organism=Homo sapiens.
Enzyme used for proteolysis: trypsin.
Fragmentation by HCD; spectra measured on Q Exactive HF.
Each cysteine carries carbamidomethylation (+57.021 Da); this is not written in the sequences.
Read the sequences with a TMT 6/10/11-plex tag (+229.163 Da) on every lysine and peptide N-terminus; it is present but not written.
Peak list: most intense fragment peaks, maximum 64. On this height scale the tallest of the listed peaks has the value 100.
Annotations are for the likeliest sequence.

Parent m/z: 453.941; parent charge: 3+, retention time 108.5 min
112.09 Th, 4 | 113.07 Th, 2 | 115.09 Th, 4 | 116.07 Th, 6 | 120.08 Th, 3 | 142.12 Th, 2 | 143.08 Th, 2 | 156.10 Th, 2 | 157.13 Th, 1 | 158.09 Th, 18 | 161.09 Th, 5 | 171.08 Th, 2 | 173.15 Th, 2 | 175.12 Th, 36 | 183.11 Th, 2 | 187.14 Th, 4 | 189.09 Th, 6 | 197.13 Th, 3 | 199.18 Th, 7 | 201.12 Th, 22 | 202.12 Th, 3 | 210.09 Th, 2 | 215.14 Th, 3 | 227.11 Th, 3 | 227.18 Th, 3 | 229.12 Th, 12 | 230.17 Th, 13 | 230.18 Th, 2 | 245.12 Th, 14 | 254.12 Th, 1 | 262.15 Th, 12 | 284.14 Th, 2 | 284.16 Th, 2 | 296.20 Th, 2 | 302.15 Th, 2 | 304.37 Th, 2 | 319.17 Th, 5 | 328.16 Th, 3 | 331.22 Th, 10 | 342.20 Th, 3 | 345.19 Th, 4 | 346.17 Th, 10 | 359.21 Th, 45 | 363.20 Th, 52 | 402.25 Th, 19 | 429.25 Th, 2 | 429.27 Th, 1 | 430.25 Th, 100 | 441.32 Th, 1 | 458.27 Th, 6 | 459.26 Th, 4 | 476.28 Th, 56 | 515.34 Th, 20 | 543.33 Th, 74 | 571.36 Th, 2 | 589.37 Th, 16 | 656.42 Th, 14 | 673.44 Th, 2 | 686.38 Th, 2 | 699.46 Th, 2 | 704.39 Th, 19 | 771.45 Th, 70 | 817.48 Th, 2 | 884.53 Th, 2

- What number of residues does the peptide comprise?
  10 residues long.

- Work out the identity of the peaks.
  [(430.25, "b2"), (543.33, "b3"), (771.45, "b5"), (476.28, "y4"), (363.20, "y3"), (359.21, "b1"), (175.12, "y1"), (201.12, "int LD-CO"), (515.34, "a3"), (402.25, "a2"), (704.39, "y6"), (158.09, "y1-NH3"), (589.37, "y5"), (245.12, "y2-NH3"), (656.42, "b4"), (230.17, "intact tag"), (229.12, "int LD"), (262.15, "y2"), (331.22, "a1"), (346.17, "y3-NH3"), (199.18, "int IL-CO"), (189.09, "int TS"), (458.27, "y4-H2O"), (161.09, "int TS-CO"), (459.26, "y4-NH3"), (345.19, "y3-H2O"), (112.09, "Imm-R-NH3"), (187.14, "int IT-CO"), (215.14, "int IT"), (227.18, "int IL"), (197.13, "int IT-H2O"), (342.20, "int ILD"), (571.36, "y5-H2O"), (817.48, "y7"), (686.38, "y6-H2O"), (171.08, "int TS-H2O"), (884.53, "b6")]

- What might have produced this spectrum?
  EAILDIITSR
Chance of being right: 99%

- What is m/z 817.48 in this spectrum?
  m/z 817.48 is identified as y7, representing the last 7 residues (LDIITSR), charge 1+.

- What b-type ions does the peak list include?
  b1, b2, b3, b4, b5 and b6.

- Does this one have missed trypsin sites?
  No site was missed.